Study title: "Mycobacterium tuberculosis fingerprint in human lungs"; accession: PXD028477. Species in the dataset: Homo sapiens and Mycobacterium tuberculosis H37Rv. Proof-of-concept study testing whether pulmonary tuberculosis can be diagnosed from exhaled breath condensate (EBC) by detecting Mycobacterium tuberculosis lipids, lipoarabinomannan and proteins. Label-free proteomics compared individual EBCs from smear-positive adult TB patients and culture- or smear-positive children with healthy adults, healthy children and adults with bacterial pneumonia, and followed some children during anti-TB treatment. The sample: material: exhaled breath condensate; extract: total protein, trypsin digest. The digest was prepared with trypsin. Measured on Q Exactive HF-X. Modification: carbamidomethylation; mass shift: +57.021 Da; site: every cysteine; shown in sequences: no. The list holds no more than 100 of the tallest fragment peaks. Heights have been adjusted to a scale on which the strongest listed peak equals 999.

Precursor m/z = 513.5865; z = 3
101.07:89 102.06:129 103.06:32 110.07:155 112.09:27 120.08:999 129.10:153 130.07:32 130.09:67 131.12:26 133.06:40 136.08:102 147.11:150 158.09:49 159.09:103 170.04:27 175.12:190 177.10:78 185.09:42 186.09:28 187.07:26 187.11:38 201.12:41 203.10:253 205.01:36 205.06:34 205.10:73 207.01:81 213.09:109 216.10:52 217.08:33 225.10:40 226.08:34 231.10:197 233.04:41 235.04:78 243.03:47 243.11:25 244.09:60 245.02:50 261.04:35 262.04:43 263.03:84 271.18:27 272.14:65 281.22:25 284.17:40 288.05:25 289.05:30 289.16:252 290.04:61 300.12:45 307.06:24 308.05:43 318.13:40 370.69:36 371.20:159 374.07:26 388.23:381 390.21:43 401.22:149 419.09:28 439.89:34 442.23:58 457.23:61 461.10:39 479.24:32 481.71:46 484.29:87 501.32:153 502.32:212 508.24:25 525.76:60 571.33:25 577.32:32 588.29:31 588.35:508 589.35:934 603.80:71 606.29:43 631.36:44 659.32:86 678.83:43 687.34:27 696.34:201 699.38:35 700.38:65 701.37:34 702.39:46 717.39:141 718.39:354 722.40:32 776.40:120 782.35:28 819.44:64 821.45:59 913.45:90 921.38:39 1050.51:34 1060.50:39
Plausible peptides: {"FGQGVHHGLSEGWK": 0.99}
Matched intensity: 30%
Source protein: Suprabasin (SBSN, Q6UWP8)
Species: Homo sapiens
Measured neutral mass: 1537.738 Da
Order not fixed by the main ion series: G4-V5, G8-L9, S10-E11, G12-W13
Ions assigned: 101.07 [Imm-Q] | 102.06 [Imm-E] | 110.07 [Imm-H] | 120.08 [Imm-F] | 129.10 [y1-18] | 130.09 [y1-17] | 147.11 [y1] | 159.09 [Imm-W] | 177.10 [a2] | 205.10 [b2] | 243.11 [GQG internal] | 390.21 [y3] | 457.23 [y8^2] | 525.76 [y9^2] | 603.80 [y11^2] | 606.29 [y5] | 659.32 [y12-17^2] | 687.34 [y13-18^2] | 696.34 [y13^2] | 776.40 [y7] | 913.45 [y8] | 1050.51 [y9]